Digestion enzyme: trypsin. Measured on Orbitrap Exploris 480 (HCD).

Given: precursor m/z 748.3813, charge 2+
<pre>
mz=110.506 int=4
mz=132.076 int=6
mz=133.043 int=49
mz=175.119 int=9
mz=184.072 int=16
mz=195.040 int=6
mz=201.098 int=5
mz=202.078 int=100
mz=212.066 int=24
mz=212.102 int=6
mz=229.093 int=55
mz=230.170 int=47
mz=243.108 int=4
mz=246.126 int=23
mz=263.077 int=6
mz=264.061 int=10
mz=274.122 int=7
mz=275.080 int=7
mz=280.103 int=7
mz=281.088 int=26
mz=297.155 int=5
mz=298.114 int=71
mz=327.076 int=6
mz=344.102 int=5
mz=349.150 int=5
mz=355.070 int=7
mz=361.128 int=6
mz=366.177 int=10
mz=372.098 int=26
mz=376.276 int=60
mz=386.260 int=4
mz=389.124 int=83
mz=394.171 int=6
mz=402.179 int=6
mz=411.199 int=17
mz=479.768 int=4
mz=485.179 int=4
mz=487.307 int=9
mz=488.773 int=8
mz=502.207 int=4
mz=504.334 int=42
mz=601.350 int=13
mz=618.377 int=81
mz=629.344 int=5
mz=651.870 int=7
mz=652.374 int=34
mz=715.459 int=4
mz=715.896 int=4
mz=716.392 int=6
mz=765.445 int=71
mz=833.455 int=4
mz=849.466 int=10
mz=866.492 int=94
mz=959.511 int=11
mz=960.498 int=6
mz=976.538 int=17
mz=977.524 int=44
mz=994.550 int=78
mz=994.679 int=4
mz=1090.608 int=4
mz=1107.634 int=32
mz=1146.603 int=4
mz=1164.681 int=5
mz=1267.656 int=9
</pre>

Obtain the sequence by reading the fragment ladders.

Since the precursor at m/z 748.3813 has charge 2+, its neutral mass is 1494.748 Da.

y ladder, starting at 19.018 for water plus a proton, read from the C-terminus:
y1 376.276: +357.258 = K(+229.16)
y2 504.334: +128.058 = Q
y3 618.377: +114.043 = N
y4 765.445: +147.068 = F
y5 866.492: +101.047 = T
y6 994.550: +128.058 = Q
y7 1107.634: +113.084 = L/I
y8 1267.656: +160.022 = C(+57.02)
MH+ exceeds the last y ion by 228.10, corresponding to tentatively D + L/I, or E + V, or M + P, or N + N, order unknown

b ions read from the N-terminal end; the starting point is a proton (1.007):
b2 229.093: +228.086 = tentatively M + P, or N + N, order unknown
b3 389.124: +160.031 = C(+57.02)
b4 502.207: +113.083 = L/I

Putting the steps together: [gap 228.086]C[+57.0215]LQTFNQK[+229.1629]. This is not a full sequence. I and L are not distinguished.

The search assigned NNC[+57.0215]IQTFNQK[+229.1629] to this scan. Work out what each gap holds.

Gap 228.086 -> NN (228.086)
Calculated mass 1494.745 Da; observed 1494.748 Da.

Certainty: 99%
Fragment ions: 376.276: y1 | 504.334: y2 | 618.377: y3 | 765.445: y4 | 866.492: y5 | 994.550: y6 | 1107.634: y7 | 1267.656: y8 | 229.093: b2 | 389.124: b3 | 502.207: b4 | 487.307: y2-NH3 | 601.350: y3-NH3 | 849.466: y5-NH3 | 976.538: y6-H2O | 977.524: y6-NH3 | 488.773: y6-H2O²⁺ | 1090.608: y7-NH3 | 212.066: b2-NH3 | 372.098: b3-NH3 | 485.179: b4-NH3 | 201.098: a2 | 361.128: a3 | 243.108: int NQ | 246.126: int C[+57.0215]I-CO | 274.122: int C[+57.0215]I | 275.080: int NC[+57.0215] | 402.179: int C[+57.0215]IQ | 133.043: Imm-C(cam) | 230.170: intact tag